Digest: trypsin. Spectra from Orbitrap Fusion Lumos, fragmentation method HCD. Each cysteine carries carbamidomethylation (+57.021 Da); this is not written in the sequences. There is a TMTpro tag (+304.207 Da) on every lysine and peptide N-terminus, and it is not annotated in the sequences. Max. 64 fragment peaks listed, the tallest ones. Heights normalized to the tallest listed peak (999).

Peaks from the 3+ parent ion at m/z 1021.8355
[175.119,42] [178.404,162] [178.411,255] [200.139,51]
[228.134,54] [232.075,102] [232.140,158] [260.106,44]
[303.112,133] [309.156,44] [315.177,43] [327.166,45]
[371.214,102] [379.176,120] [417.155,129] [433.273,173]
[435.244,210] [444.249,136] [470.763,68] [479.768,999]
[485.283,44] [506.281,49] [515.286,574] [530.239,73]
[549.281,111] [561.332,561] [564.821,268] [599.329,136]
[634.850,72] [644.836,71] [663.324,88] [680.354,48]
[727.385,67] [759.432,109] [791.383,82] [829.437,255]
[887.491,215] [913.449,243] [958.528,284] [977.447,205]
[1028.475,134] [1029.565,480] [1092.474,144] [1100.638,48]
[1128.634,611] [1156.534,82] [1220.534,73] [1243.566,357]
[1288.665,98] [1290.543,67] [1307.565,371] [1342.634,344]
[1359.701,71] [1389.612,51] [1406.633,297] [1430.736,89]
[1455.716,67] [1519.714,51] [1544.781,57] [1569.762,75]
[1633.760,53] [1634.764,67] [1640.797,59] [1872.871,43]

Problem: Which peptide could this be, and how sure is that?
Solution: QQPTQAAVCAANIVSQDGEQNGLM(ox)GR
Assignment confidence: secure

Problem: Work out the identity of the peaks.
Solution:
175.119 → y1
232.140 → y2
379.176 → y3
549.281 → y5
663.324 → y6
791.383 → y7
977.447 → y9
1092.474 → y10
1220.534 → y11
1307.565 → y12
1406.633 → y13
1519.714 → y14
1633.760 → y15
433.273 → b1
561.332 → b2
759.432 → b4
887.491 → b5
958.528 → b6
1029.565 → b7
1128.634 → b8
1288.665 → b9
1359.701 → b10
1430.736 → b11
1544.781 → b12
315.177 → y3-CH4SO
485.283 → y5-CH4SO
599.329 → y6-CH4SO
727.385 → y7-CH4SO
913.449 → y9-CH4SO
1028.475 → y10-CH4SO
1156.534 → y11-CH4SO
1290.543 → y12-NH3
1342.634 → y13-CH4SO
1389.612 → y13-NH3
1455.716 → y14-CH4SO
1569.762 → y15-CH4SO
1640.797 → y16-CH4SO
1243.566 → y24-NH3++
1100.638 → a8
200.139 → int NI-CO
228.134 → int NI
232.075 → int CA
260.106 → int VC
303.112 → int CAA
309.156 → int QPT-H2O
327.166 → int QPT
417.155 → int CAAN
1634.764 → y15 M+1

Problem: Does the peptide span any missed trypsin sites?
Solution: No.

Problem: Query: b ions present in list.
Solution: b1, b2, b4, b5, b6, b7, b8, b9, b10, b11 and b12.

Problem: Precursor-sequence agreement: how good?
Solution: The calculated m/z comes out at 1021.8351, for an error of +0.4 ppm.